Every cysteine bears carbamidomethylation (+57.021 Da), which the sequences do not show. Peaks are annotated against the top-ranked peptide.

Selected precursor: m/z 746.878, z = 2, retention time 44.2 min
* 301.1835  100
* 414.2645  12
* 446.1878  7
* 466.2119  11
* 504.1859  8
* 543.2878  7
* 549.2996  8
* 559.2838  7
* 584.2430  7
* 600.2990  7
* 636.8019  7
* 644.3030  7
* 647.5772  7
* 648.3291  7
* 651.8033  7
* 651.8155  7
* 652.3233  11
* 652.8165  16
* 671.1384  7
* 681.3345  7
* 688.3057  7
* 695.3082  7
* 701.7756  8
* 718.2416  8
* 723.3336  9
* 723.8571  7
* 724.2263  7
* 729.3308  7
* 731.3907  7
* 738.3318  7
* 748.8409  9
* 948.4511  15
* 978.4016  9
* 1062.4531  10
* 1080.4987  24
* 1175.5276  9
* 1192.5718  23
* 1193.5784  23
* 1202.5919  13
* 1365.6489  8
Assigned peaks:
301.1835: y3
1193.5784: b10 isotope
1192.5718: b10
948.4511: b8
414.2645: y4
466.2119: b8-NH3(2+)
1062.4531: b9-NH3
1175.5276: b10-NH3
731.3907: y6
559.2838: b5-H2O
636.8019: b11-NH3(2+)
648.3291: b6
Call: KYGDLANWMIPGK, 0.85
Modified residues: none
Formula: C69H105N17O18S
Monoisotopic mass: 1491.7544 Da
Intensity explained: 49%
Cleavages seen: 5 of 12
Peptide ends: one end was not made by the enzyme
Order not fixed by the main ion series: K1-A6, P11-K13

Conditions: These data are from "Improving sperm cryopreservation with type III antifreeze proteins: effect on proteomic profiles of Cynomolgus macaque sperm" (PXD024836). Experimental condition: organism: Macaca fascicularis; material: sperm. The peptides come from proteins digested with trypsin. The experiment used timsTOF Pro as its mass spectrometer.